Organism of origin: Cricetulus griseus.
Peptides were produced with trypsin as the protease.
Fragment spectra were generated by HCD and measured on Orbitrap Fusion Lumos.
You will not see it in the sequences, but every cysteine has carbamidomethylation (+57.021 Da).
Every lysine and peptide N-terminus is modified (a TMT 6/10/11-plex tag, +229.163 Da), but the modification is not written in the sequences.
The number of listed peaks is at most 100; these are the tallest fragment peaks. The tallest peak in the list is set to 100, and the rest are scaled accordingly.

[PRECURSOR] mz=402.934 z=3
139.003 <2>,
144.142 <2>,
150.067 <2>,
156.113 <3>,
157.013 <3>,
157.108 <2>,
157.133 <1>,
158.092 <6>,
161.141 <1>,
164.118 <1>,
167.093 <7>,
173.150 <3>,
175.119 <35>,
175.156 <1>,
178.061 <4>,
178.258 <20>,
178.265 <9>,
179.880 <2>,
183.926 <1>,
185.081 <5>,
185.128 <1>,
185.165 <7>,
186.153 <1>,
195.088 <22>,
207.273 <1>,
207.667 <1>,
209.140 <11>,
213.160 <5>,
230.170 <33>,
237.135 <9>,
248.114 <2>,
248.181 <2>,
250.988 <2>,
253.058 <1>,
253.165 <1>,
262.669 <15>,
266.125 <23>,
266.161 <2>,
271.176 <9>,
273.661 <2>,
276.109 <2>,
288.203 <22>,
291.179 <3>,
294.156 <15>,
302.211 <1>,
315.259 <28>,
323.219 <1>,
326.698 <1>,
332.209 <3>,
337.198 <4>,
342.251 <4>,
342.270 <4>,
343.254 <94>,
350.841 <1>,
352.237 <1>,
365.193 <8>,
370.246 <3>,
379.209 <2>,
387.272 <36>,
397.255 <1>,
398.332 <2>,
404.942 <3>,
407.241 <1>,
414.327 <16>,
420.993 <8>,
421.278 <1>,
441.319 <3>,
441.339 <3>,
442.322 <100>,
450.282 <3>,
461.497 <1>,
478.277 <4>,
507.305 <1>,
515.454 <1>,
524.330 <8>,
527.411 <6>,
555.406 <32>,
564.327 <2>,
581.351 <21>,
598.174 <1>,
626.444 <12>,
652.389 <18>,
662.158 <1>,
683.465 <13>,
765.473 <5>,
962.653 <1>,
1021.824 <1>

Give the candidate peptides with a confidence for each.
LVIAGHVLR
Confidence: near certain

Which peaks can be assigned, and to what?
175.119 y1 | 288.203 y2 | 387.272 y3 | 524.330 y4 | 262.669 y4 2+ | 581.351 y5 | 291.179 y5 2+ | 652.389 y6 | 326.698 y6 2+ | 765.473 y7 | 343.254 b1 | 442.322 b2 | 555.406 b3 | 626.444 b4 | 683.465 b5 | 157.108 y1-H2O | 158.092 y1-NH3 | 271.176 y2-NH3 | 370.246 y3-NH3 | 507.305 y4-NH3 | 564.327 y5-NH3 | 315.259 a1 | 414.327 a2 | 527.411 a3 | 397.255 prec-NH3 3+ | 157.133 IA-CO internal | 167.093 GH-CO internal | 185.128 IA internal | 185.165 VI-CO internal | 195.088 GH internal | 209.140 HV-CO internal | 213.160 VI internal | 237.135 HV internal | 266.125 AGH internal | 294.156 GHV internal | 365.193 AGHV internal | 379.209 IAGH internal | 407.241 GHVL internal | 230.170 tag ion

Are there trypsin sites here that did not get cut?
It has none.

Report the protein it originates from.
Short-chain specific acyl-CoA dehydrogenase, mitochondrial (Acads, G3HI59), residues 400 to 408.

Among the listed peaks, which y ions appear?
y1, y2, y3, y4, y5, y6 and y7.

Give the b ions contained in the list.
b1, b2, b3, b4 and b5.